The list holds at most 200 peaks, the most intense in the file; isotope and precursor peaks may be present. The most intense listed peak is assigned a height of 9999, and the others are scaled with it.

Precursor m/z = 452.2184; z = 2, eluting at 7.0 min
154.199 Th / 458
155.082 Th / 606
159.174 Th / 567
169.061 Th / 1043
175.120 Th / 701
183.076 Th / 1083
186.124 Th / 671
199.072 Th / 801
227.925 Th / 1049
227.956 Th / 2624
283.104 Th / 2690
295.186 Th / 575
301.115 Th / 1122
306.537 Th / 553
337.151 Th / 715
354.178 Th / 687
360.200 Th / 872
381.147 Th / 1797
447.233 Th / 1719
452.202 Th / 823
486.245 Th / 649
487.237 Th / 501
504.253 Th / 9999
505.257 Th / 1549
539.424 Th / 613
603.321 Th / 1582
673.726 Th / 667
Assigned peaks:
* 175.12 = y1 +R
* 360.20 = y4 +GGA
* 447.23 = y5 +S
* 504.25 = y6 +G
* 603.32 = y7 +V
* 301.12 = b3 +EGN
* 486.25 = y6-H2O
* 169.06 = b2-H2O
* 283.10 = b3-H2O
* 505.26 = y6 isotope
Possible peptides: {"EGNVGSGGAR": "almost certain"}
Formula: C34H58N14O15 | Protein: E3 ubiquitin-protein ligase ZNRF2 (Znrf2, A0AAX6NY54) | Location: 32-41 | Species: Heterocephalus glaber

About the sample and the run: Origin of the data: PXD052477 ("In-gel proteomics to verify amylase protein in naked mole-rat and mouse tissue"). The study's record names Mus musculus and Heterocephalus glaber. Experimental condition: extract: in-gel tryptic digest. Proteins were proteolysed with trypsin. Fragmentation was carried out by HCD, with Orbitrap Exploris 480 as the instrument.